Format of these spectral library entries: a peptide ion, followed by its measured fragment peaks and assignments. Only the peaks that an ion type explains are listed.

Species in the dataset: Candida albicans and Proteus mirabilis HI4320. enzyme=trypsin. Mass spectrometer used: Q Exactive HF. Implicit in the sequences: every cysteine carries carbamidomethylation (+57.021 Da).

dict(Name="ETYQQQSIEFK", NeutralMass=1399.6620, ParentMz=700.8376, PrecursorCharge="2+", Mz=np.array([120.081, 129.102, 130.086, 136.076, 147.113, 173.128, 183.113, 201.122, 203.102, 213.087, 231.097, 257.124, 276.170, 292.128, 294.181, 376.150, 393.178, 405.213, 423.222, 536.306, 623.340, 734.372, 751.395, 861.440, 862.433, 879.449]), y=np.array([75, 252, 216, 999, 293, 46, 32, 52, 89, 110, 58, 81, 47, 144, 282, 55, 42, 157, 119, 42, 116, 59, 54, 40, 101, 41]), annotation=["imm F", "y1-H2O", "y1-NH3", "imm Y", "y1", "internal SI-CO", "internal SI-H2O", "internal SI", "a2", "b2-H2O", "b2", "internal QQ", "y2-H2O", "internal YQ", "y2", "b3-H2O", "internal TYQ", "y3-H2O", "y3", "y4", "y5", "y6-NH3", "y6", "y7-H2O", "y7-NH3", "y7"])
Reliability: 99%